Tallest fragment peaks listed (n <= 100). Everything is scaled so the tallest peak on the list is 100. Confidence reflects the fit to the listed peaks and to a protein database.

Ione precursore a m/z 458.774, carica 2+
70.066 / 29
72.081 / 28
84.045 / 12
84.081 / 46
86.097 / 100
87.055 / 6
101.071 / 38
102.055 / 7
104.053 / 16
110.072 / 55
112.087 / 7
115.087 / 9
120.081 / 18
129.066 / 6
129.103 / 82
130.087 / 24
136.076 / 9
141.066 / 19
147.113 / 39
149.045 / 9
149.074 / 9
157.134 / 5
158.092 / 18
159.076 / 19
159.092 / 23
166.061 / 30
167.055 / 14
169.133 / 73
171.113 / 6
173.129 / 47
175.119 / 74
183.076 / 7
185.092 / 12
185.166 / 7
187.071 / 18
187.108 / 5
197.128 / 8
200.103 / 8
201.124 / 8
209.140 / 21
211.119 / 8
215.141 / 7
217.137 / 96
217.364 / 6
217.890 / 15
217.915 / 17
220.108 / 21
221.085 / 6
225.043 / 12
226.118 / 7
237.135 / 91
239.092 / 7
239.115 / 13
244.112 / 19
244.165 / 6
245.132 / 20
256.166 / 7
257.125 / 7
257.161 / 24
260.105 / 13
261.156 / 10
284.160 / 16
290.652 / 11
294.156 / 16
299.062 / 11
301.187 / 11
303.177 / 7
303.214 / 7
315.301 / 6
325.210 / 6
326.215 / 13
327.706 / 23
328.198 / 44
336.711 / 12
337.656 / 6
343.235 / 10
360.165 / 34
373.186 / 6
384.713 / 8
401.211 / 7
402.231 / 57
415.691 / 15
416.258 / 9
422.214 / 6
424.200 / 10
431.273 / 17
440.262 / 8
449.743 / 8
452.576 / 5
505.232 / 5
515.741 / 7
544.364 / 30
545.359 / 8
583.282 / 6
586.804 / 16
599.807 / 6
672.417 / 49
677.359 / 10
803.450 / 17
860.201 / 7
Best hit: IMQLQRK
ID confidence: firm
Modifications: none | Elemental formula: C39H73N13O10S | Theoretical neutral mass: 915.5324 Da | Bond coverage: 6 of 6 | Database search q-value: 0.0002 | Protein match: Unconventional myosin-Va (Myo5a, Q99104) | Organism: Mus musculus | Neutral mass: 915.533 Da | Order not fixed by the main ion series: none
Annotated peaks: 147.113 (y1+), 303.214 (y2+), 431.273 (y3+), 544.364 (y4+), 672.417 (y5+), 336.711 (y5++), 803.450 (y6+), 402.231 (y6++), 245.132 (b2+), 373.186 (b3+), 129.103 (y1-H2O+), 130.087 (y1-NH3+), 328.198 (y5-NH3++), 217.137 (a2+), 84.045 (immonium Q-NH3), 84.081 (immonium K-NH3), 86.097 (immonium L/I), 101.071 (immonium Q), 104.053 (immonium M), 112.087 (immonium R-NH3)

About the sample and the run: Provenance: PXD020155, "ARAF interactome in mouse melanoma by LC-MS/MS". Sample origin: Mus musculus. Proteolysis: trypsin. Instrument: Q Exactive HF-X (fragmentation by HCD).